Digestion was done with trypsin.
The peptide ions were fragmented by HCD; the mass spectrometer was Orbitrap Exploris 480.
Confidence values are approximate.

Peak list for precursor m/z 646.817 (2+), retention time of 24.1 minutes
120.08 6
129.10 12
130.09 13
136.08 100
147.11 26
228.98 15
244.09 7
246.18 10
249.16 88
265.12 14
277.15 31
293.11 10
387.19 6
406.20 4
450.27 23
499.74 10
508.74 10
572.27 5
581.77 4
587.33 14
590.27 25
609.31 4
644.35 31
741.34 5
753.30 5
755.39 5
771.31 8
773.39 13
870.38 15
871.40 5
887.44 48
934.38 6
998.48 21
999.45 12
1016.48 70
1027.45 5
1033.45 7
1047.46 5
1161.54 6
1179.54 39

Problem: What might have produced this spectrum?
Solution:
#1 IYENEGHGFVK (confidence 99%)

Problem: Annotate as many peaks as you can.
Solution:
120.08: imm. F
129.10: y1-H2O
130.09: y1-NH3
136.08: imm. Y
147.11: y1
244.09: internal-EN
246.18: y2
249.16: a2
265.12: internal-YE-CO
277.15: b2
293.11: internal-YE
406.20: b3
450.27: y4
499.74: y9-H2O++
508.74: y9++
581.77: y10-NH3++
587.33: y5
590.27: y10++
644.35: y6
773.39: y7
887.44: y8
998.48: y9-H2O
999.45: y9-NH3
1016.48: y9
1047.46: b9
1161.54: y10-H2O
1179.54: y10

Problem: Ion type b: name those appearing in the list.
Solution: b2, b3 and b9.

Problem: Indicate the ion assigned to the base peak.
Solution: m/z 136.08 is labelled imm. Y, which refers to the immonium ion of tyrosine.

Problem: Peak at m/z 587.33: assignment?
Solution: m/z 587.33 represents y5, namely the last 5 residues (HGFVK), charge 1+.